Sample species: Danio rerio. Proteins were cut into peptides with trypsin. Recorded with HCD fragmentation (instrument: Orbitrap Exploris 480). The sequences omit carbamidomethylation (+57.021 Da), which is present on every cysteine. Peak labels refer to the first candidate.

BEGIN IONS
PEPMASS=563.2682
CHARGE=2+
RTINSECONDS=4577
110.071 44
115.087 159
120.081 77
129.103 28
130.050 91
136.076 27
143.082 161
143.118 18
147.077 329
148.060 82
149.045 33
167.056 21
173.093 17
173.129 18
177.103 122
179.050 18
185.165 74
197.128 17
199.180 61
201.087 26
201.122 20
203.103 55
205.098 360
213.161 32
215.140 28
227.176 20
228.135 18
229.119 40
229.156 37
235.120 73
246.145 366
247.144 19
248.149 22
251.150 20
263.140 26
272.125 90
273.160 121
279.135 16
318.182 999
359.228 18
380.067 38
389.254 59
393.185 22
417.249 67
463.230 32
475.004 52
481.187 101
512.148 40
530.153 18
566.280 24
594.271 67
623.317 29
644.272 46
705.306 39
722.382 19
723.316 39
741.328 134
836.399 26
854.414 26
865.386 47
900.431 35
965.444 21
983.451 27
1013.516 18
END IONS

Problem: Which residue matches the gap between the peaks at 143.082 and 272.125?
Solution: Here the gap is 129.043, a match for glutamate (E) with its residue mass of 129.043.

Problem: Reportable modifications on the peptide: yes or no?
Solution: The answer is no.

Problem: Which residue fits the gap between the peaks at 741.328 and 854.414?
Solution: Observed 113.086, residue mass 113.084, matched to leucine or isoleucine (L/I).

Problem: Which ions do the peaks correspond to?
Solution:
148.060 y1 +E
644.272 y5
741.328 y6 +P
854.414 y7 +L
983.451 y8 +E
143.082 b2 +AA
272.125 b3 +E
865.386 b8
130.050 y1-H2O
723.316 y6-H2O
836.399 y7-H2O
965.444 y8-H2O
115.087 a2
481.187 int PHMD
594.271 int PHMDI
110.071 imm. H

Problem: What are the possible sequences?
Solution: AAELPHMDIE
Match confidence: very high, 99%

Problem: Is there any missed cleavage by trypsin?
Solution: Missed cleavages: none.

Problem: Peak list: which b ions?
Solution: b2, b3 and b8.